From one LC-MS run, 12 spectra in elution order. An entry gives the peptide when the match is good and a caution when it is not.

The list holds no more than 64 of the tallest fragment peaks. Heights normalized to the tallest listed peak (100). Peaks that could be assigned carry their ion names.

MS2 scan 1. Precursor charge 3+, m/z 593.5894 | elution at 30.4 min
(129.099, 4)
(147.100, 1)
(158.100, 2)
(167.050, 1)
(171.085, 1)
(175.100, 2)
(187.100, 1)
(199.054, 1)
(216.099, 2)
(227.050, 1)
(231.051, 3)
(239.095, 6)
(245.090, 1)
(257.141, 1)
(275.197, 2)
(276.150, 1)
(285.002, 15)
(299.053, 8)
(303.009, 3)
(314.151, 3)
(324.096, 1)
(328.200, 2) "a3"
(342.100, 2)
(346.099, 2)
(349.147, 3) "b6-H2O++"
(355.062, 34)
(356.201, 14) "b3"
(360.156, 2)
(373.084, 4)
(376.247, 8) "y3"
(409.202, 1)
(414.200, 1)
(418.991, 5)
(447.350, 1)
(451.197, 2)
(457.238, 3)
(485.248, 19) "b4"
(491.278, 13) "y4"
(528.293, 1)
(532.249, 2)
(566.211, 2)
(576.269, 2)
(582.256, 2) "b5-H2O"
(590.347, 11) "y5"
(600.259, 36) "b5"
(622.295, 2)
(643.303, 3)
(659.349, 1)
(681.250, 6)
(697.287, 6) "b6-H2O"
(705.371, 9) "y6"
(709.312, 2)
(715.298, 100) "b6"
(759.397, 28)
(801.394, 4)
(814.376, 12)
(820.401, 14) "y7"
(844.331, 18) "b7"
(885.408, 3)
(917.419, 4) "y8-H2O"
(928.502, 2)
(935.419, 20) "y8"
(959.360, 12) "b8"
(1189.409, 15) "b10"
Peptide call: [Carbamidomethyl]-RAAEDDEDDDVDTKK
How sure: 70%

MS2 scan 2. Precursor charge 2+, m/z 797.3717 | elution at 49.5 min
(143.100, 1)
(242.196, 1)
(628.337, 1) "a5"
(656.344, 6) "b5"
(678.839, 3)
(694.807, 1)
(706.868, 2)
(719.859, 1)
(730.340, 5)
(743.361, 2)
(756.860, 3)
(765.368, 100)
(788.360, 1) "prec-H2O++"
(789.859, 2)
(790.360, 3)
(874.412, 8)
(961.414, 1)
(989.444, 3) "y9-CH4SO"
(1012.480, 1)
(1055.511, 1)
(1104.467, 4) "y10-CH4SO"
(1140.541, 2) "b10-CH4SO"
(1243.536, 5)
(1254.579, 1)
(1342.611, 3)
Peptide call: [Carbamidomethyl]-IVRDDM[Oxidation]LC[Carbamidomethyl]AGNTR
How sure: 30%

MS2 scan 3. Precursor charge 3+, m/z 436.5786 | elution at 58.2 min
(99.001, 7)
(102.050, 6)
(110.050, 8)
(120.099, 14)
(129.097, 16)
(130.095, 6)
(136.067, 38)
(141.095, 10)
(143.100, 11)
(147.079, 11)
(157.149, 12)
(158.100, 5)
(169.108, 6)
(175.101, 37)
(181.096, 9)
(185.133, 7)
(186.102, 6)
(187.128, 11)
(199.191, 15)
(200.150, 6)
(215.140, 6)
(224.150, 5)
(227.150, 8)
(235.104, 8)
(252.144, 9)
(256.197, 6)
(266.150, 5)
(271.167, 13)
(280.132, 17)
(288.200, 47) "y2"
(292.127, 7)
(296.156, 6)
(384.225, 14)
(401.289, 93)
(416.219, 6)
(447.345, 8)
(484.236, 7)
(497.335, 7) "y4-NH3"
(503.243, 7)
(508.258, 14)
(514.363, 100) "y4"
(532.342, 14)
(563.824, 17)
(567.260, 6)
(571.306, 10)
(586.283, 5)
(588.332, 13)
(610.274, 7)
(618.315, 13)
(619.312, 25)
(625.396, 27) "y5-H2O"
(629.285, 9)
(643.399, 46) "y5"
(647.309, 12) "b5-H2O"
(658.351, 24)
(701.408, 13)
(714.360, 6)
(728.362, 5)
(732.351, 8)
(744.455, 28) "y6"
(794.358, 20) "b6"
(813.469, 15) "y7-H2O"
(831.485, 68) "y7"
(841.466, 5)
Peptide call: [Carbamidomethyl]-YQKSTELLIR
How sure: 65%
Could also be: YQK[Carbamidomethyl]STELLIR, 5%
The site of the modification is ambiguous.

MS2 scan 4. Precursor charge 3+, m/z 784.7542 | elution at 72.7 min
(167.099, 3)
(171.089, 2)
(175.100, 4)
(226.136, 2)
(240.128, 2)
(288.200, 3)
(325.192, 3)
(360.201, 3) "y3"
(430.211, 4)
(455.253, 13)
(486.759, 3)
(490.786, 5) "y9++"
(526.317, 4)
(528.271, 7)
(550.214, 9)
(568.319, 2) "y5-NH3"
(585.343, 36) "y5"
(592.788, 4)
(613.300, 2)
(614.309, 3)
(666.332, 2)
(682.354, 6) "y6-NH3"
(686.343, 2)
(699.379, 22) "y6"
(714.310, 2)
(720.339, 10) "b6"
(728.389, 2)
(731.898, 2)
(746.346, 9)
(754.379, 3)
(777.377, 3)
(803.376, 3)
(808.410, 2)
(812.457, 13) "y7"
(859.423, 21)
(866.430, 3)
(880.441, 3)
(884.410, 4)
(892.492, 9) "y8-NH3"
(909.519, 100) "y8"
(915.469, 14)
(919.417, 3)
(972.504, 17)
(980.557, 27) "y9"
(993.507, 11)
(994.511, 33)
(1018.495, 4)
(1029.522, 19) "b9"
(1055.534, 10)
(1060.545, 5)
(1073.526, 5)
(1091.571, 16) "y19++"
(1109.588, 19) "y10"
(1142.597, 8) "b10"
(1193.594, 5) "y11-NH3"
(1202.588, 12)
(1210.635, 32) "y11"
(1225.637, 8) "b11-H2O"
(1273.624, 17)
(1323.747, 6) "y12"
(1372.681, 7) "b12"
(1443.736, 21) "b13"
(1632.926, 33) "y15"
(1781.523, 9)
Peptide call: VAPEEH[Carbamidomethyl]PVLLTEAPLNPKANR
How sure: 45%
Could also be: VAPE[Carbamidomethyl]EHPVLLTEAPLNPKANR, 10%; VAPEE[Carbamidomethyl]HPVLLTEAPLNPKANR, 10%; [Carbamidomethyl]-VAPEEHPVLLTEAPLNPKANR, 5%
The site of the modification is ambiguous.

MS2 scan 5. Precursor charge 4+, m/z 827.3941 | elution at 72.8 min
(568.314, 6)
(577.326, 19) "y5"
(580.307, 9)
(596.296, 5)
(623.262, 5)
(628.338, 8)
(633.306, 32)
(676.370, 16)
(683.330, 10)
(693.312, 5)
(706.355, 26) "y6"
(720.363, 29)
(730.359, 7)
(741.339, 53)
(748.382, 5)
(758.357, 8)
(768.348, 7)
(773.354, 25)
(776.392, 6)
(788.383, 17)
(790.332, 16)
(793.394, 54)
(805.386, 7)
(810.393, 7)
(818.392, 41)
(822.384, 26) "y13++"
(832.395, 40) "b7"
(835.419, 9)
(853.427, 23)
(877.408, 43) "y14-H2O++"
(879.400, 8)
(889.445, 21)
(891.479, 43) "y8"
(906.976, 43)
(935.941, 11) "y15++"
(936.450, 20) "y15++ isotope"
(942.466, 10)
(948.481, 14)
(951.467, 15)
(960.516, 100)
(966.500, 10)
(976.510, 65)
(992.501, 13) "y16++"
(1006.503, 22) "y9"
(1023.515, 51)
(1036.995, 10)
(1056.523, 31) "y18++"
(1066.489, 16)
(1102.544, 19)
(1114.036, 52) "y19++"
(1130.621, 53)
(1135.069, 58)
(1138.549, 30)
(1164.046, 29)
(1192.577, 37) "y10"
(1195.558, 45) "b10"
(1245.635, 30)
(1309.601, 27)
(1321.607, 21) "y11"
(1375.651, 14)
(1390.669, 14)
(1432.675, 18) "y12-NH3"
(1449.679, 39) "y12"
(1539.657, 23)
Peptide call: KTQTVC[Carbamidomethyl]NFTDGALVQH[Carbamidomethyl]QEWDGKESTITR
How sure: 40%

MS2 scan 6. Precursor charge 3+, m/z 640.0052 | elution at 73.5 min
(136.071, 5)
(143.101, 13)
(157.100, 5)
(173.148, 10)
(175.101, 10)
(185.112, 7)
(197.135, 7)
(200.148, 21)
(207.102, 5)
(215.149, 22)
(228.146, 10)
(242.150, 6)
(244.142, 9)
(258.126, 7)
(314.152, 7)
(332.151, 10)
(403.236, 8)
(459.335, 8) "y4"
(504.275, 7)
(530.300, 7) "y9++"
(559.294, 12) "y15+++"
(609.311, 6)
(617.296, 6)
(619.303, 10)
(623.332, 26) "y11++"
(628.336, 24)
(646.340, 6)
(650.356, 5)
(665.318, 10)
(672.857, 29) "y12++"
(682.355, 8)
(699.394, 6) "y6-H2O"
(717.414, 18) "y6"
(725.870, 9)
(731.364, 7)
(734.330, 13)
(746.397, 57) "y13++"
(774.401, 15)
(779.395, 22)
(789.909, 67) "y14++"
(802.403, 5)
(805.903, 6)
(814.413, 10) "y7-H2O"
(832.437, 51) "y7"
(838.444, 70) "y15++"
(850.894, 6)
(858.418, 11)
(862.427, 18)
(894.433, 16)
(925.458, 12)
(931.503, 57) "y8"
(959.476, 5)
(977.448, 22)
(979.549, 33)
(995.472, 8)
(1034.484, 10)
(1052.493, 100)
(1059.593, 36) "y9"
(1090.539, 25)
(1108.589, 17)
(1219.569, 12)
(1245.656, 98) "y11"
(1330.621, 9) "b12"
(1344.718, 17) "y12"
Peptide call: ELPSFVGEKVDEEGLK[Methyl]K
How sure: 65%
Could also be: ELPSFVGEKVDEE[Methyl]GLKK, 5%; ELPSFVGEKVDE[Methyl]EGLKK, 5%; ELPSFVGEKVDEEGLKK[Methyl], 5%
The site of the modification is ambiguous.
From protein: Protein S100-A2 (S100A2, P29034)

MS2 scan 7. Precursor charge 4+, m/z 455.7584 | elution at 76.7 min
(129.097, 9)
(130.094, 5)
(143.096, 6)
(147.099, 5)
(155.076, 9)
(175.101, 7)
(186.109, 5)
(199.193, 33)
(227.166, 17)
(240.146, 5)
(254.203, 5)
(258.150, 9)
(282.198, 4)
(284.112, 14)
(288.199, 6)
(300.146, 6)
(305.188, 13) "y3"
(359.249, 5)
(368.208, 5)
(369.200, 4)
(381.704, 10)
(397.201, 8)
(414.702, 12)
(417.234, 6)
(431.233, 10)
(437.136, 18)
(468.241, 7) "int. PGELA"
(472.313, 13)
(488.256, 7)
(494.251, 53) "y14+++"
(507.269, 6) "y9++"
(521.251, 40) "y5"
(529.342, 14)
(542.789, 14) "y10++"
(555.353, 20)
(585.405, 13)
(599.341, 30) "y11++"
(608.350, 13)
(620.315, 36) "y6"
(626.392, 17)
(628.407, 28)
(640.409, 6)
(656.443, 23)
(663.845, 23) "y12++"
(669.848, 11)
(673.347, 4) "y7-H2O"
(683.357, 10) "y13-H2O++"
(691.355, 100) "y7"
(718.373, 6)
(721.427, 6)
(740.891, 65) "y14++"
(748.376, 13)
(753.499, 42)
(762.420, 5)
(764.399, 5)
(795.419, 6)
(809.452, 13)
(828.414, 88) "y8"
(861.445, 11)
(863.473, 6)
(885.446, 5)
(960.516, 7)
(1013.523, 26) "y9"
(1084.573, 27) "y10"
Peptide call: LLLPGELAK[Carbamidomethyl]HAVSEGTK
How sure: 45%
Could also be: LLLPGELAKH[Carbamidomethyl]AVSEGTK, 30%
The site of the modification is ambiguous.

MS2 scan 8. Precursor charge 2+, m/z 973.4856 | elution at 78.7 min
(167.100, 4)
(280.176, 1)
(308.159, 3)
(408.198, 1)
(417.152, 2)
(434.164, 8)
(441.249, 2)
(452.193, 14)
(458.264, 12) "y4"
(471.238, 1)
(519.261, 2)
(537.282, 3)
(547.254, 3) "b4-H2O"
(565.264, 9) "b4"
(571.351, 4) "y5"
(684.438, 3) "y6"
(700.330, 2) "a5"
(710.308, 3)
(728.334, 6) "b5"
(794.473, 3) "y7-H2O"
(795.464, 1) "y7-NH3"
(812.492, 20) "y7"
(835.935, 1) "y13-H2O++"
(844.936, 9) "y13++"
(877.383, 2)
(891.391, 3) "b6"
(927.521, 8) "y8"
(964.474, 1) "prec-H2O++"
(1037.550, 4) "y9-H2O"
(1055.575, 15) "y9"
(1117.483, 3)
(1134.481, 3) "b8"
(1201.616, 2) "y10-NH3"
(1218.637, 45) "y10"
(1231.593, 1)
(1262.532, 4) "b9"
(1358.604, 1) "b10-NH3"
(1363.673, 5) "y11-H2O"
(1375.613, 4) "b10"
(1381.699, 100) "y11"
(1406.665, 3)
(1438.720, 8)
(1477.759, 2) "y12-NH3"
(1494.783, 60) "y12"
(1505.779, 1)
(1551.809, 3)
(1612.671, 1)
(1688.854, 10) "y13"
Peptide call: EQH[Carbamidomethyl]LYYQDQLLPVSR
How sure: 75%

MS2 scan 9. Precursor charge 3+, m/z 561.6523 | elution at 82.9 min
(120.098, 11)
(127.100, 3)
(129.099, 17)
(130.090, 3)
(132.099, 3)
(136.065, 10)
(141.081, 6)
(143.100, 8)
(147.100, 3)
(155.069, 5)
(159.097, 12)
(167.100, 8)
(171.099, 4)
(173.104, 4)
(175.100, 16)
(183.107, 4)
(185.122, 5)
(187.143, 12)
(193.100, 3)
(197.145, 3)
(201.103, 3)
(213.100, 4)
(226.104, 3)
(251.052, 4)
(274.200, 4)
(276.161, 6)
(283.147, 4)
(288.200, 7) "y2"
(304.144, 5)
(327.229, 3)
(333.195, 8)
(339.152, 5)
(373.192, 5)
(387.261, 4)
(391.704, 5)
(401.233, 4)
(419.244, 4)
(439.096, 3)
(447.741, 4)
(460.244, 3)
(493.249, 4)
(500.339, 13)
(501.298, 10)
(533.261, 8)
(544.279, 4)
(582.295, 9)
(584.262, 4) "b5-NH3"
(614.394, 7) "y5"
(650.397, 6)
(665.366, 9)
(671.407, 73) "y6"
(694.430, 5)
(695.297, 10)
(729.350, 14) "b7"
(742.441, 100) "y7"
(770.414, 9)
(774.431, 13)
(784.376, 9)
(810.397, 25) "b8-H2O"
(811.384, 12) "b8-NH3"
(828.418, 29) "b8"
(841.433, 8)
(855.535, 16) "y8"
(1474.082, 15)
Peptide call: [Carbamidomethyl]-QATKDAGVIAGLNVLR
How sure: 35%

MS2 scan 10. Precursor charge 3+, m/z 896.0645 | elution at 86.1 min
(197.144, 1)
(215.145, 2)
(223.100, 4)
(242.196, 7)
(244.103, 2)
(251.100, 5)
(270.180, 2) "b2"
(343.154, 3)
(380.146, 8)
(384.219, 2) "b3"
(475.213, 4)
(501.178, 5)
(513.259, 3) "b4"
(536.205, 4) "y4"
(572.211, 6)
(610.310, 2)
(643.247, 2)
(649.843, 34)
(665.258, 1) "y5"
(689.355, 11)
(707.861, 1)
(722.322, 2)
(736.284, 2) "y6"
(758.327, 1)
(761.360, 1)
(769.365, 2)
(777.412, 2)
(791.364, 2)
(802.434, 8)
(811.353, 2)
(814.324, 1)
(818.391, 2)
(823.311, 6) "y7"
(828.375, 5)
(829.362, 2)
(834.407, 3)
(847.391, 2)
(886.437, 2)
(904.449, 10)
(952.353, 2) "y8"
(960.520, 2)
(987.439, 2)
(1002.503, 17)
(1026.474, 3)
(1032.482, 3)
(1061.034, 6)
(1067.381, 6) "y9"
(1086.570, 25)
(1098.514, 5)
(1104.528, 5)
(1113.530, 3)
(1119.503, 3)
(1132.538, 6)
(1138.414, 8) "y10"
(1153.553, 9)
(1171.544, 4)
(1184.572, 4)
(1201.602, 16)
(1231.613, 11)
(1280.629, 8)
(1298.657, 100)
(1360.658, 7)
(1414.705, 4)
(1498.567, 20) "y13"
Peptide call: [Carbamidomethyl]-LVNEVTEFAKTC[Carbamidomethyl]VADESAENC[Carbamidomethyl]DK
How sure: 40%

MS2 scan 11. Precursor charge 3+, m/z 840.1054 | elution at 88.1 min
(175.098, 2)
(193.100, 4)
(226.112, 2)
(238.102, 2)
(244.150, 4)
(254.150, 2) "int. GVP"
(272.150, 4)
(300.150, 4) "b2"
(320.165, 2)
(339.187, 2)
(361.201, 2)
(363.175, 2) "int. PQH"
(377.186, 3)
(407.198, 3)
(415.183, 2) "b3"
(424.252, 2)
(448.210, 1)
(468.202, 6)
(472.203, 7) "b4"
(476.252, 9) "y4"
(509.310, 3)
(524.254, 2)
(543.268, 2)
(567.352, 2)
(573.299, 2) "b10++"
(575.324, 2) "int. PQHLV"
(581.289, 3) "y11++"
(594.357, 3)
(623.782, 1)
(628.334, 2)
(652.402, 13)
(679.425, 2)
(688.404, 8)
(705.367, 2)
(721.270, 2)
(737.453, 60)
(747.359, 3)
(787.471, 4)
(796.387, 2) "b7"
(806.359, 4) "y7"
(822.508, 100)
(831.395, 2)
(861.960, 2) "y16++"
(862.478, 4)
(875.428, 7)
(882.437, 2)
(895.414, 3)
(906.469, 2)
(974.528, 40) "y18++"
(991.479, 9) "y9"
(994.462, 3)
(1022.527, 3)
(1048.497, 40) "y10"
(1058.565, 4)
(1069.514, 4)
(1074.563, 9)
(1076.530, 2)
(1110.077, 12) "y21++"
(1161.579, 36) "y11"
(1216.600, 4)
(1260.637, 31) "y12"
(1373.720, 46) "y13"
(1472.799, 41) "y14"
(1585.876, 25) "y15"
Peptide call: [Carbamidomethyl]-IEDGVPQHLVLVLGGKSQDDVSR
How sure: 70%

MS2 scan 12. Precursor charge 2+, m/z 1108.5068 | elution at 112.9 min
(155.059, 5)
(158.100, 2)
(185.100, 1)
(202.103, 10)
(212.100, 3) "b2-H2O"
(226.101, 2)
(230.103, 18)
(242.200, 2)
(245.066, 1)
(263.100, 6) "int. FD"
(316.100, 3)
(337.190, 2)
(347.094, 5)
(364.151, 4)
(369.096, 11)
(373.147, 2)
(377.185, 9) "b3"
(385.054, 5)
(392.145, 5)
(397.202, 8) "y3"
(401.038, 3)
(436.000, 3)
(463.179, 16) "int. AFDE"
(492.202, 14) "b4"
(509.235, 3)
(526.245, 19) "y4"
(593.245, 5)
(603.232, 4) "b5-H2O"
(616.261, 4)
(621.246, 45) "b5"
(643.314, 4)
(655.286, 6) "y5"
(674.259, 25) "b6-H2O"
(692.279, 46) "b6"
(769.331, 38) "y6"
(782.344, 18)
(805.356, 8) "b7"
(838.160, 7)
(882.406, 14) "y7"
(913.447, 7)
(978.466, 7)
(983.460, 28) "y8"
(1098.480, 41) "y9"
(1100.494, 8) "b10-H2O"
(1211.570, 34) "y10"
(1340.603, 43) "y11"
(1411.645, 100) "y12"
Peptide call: [Carbamidomethyl]-TAFDEAIAELDTLNEESYK
How sure: 75%

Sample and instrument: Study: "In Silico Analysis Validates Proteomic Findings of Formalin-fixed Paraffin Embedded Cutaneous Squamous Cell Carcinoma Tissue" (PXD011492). Organism: Homo sapiens. Proteins were digested with trypsin. MS used: LTQ Orbitrap.